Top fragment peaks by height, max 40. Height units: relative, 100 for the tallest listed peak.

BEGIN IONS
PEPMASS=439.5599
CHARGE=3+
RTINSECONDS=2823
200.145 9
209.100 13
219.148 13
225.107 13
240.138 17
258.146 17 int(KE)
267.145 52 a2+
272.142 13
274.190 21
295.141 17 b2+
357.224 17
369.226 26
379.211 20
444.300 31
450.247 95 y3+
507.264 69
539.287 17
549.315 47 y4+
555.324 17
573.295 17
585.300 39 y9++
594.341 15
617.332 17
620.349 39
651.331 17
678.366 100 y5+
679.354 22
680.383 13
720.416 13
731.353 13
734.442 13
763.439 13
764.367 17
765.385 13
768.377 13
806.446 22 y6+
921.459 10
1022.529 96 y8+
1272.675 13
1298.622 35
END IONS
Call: FFTDKEVFQR 99%
Mods: none; Elemental formula: C62H89N15O17; Calculated mass: 1315.6561 Da; Precursor mass error: +1.4 ppm; Explained intensity: 45%; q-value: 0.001; Measured neutral mass: 1315.658 Da; Order taken from the database: T3-D4, F8-R10

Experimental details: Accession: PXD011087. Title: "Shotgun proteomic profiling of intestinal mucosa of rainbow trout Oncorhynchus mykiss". Origin (species): Oncorhynchus mykiss. The sample: material: posterior intestinal mucosa; treatment: Yersinia ruckeri biotype 2 (A7959-11) bath exposure; time: 3 days post exposure; extract: FASP tryptic digest. The protein sample was treated with trypsin for digestion. Acquisition was done on TripleTOF 5600.